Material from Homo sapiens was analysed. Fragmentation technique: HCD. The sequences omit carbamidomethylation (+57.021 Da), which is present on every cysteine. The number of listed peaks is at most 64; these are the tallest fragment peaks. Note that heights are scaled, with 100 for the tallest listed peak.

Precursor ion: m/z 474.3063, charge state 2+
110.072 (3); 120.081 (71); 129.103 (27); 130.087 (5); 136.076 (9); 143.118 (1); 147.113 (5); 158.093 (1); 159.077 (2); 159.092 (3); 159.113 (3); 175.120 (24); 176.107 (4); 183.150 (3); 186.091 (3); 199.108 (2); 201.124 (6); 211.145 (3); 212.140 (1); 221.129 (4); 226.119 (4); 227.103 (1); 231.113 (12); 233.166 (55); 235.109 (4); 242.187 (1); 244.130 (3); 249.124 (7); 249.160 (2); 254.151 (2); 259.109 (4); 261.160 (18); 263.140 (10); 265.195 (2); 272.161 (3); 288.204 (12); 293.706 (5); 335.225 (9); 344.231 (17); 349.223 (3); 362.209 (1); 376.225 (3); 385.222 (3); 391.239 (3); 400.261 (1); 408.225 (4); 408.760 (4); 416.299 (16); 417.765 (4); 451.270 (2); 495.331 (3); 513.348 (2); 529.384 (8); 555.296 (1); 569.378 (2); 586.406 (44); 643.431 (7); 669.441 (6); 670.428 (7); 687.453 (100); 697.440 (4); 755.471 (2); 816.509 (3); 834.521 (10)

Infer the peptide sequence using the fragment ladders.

Precursor (2+) at m/z 474.3063: neutral mass 946.598 Da.

y series read C-terminus first; origin at water plus a proton (19.018):
y1 175.120: +156.102 = R
y2 288.204: +113.084 = L/I
y3 416.299: +128.095 = K
y4 529.384: +113.085 = L/I
y5 586.406: +57.022 = G
y6 687.453: +101.047 = T
y7 834.521: +147.068 = F
Subtract the last y ion from the whole peptide (MH+): 113.08 = L/I

b series read N-terminus first; origin at a proton (1.007):
b2 261.160: +260.153 = a gap, perhaps F + L/I
b3 362.209: +101.049 = T

It matches LFTGLKLR, which is 946.596 Da by calculation. Telling L from I takes more than these masses.

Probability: 0.99
Annotation: imm F (120.081), y1-NH3 (158.093), internal TG (159.077), y1 (175.120), internal FT-CO (221.129), internal FT-H2O (231.113), a2 (233.166), internal LK (242.187), internal FT (249.124), internal TGL-H2O (254.151), b2 (261.160), y4(2+) (265.195), internal TGL (272.161), y2 (288.204), y5(2+) (293.706), y6-H2O(2+) (335.225), y6(2+) (344.231), b3 (362.209), y7-H2O(2+) (408.760), y3 (416.299), y7(2+) (417.765), y4 (529.384), y5-NH3 (569.378), y5 (586.406), y6-H2O (669.441), y6-NH3 (670.428), y6 (687.453), y7-H2O (816.509), y7 (834.521)